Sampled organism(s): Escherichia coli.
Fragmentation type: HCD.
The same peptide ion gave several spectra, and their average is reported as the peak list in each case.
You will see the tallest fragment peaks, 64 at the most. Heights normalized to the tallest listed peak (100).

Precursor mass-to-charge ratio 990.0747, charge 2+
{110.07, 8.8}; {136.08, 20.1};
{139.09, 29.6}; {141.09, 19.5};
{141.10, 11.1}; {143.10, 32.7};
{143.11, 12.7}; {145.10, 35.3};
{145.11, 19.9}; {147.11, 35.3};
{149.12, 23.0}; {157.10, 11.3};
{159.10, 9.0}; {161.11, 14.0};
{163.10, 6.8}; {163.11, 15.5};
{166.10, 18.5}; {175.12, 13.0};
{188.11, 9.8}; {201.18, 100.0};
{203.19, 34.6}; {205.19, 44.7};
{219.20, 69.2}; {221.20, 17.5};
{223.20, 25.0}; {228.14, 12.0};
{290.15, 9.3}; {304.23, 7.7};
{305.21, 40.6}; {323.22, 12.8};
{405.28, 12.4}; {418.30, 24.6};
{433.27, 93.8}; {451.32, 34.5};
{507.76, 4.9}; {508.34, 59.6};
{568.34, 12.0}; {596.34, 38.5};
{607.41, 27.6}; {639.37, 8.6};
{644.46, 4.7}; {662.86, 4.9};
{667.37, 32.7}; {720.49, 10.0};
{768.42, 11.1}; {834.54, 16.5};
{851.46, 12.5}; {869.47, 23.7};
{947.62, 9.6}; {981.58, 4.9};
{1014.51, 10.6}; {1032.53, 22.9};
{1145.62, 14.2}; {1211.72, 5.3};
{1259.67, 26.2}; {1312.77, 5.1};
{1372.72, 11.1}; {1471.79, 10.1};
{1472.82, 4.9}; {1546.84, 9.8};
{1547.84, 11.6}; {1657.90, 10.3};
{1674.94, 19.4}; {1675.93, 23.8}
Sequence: [+304.2054]-QYATTYINIVGK[+304.2054]
Estimated probability: 0.99
Mods: an iTRAQ 8-plex tag on the N-terminus and an iTRAQ 8-plex tag on K12
Elemental formula: C77[13C]14H147N21[15N]2O25
Share of listed intensity explained: 44%
Bonds covered: 11 of 11
Source protein: Nus factor SuhB (suhB, P0ADG4)
Protein positions: 163-174
Order taken from the database: none
Interpreted peaks:
{110.07, 8.8} "?"; {136.08, 20.1} "imm. Y";
{139.09, 29.6} "?"; {141.09, 19.5} "?";
{141.10, 11.1} "?"; {143.10, 32.7} "?";
{143.11, 12.7} "?"; {145.10, 35.3} "?";
{145.11, 19.9} "?"; {147.11, 35.3} "?";
{149.12, 23.0} "?"; {157.10, 11.3} "internal VG";
{159.10, 9.0} "?"; {161.11, 14.0} "?";
{163.10, 6.8} "?"; {163.11, 15.5} "?";
{166.10, 18.5} "?"; {175.12, 13.0} "?";
{188.11, 9.8} "?"; {201.18, 100.0} "?";
{203.19, 34.6} "?"; {205.19, 44.7} "?";
{219.20, 69.2} "?"; {221.20, 17.5} "?";
{223.20, 25.0} "?"; {228.14, 12.0} "internal IN";
{290.15, 9.3} "?"; {304.23, 7.7} "?";
{305.21, 40.6} "tag ion"; {323.22, 12.8} "?";
{405.28, 12.4} "a1"; {418.30, 24.6} "?";
{433.27, 93.8} "b1"; {451.32, 34.5} "y1";
{507.76, 4.9} "?"; {508.34, 59.6} "y2";
{568.34, 12.0} "a2"; {596.34, 38.5} "b2";
{607.41, 27.6} "y3"; {639.37, 8.6} "a3";
{644.46, 4.7} "?"; {662.86, 4.9} "?";
{667.37, 32.7} "b3"; {720.49, 10.0} "y4";
{768.42, 11.1} "b4"; {834.54, 16.5} "y5";
{851.46, 12.5} "b5-H2O"; {869.47, 23.7} "b5";
{947.62, 9.6} "y6"; {981.58, 4.9} "precursor-NH3++";
{1014.51, 10.6} "b6-H2O"; {1032.53, 22.9} "b6";
{1145.62, 14.2} "b7"; {1211.72, 5.3} "y8";
{1259.67, 26.2} "b8"; {1312.77, 5.1} "y9";
{1372.72, 11.1} "b9"; {1471.79, 10.1} "b10";
{1472.82, 4.9} "?"; {1546.84, 9.8} "?";
{1547.84, 11.6} "?"; {1657.90, 10.3} "?";
{1674.94, 19.4} "?"; {1675.93, 23.8} "?"